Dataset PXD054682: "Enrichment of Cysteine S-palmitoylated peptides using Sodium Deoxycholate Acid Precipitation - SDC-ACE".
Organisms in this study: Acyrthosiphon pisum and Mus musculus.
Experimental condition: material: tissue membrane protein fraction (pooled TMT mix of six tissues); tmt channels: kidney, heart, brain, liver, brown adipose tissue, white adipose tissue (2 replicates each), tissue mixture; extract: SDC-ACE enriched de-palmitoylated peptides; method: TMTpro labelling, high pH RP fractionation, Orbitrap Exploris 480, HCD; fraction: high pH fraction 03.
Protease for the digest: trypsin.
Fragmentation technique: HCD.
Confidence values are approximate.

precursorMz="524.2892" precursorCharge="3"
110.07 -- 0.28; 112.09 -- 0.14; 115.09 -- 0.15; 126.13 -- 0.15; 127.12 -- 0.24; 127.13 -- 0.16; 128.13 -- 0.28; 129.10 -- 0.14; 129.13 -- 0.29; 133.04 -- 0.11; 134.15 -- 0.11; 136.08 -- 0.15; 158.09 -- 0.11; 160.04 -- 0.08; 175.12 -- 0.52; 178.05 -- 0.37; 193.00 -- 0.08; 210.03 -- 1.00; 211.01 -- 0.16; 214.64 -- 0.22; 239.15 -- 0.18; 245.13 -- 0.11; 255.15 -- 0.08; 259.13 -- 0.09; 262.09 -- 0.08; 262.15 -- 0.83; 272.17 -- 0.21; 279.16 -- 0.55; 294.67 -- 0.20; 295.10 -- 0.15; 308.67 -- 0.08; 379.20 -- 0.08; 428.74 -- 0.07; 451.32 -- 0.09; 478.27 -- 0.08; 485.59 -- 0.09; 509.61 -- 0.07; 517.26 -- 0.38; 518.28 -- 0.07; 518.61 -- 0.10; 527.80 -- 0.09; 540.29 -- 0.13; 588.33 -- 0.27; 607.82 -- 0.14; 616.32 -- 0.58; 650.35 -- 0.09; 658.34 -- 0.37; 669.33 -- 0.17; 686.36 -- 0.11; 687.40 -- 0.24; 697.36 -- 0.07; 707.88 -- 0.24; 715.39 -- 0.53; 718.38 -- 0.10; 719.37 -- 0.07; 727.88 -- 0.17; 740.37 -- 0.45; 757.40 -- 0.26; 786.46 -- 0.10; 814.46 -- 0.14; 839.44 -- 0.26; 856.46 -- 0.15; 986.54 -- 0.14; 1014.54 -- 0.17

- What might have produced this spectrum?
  {"VRTC(cam)VVVAEERPR": "confident"}

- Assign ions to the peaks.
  {"y1": 175.12, "y2": 272.17, "y3^2+": 214.64, "y4^2+": 279.16, "y5": 686.36, "y6": 757.40, "y6^2+": 379.20, "y7": 856.46, "y7^2+": 428.74, "y8^2+": 478.27, "y9^2+": 527.80, "y10^2+": 607.82, "y11^2+": 658.34, "b4": 517.26, "b4^2+": 259.13, "b5": 616.32, "b5^2+": 308.67, "b6": 715.39, "b7": 814.46, "b9": 1014.54, "b11^2+": 650.35, "y1-NH3": 158.09, "y2-NH3": 255.15, "y4-NH3": 540.29, "y5-NH3": 669.33, "y6-NH3": 740.37, "y7-NH3": 839.44, "y12-NH3^2+": 727.88, "b2-NH3": 239.15, "a5": 588.33, "a6": 687.40, "a7": 786.46, "a9": 986.54, "p-H2O^3+": 518.28, "p-NH3^3+": 518.61, "int(TC(cam))": 262.09, "immonium R-NH3": 112.09, "immonium C(cam)": 133.04}

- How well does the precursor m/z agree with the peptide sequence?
  Using the theoretical m/z of 524.2876, one obtains an error of +3.1 ppm.

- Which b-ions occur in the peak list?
  b4, b5, b6, b7, b9 and b11.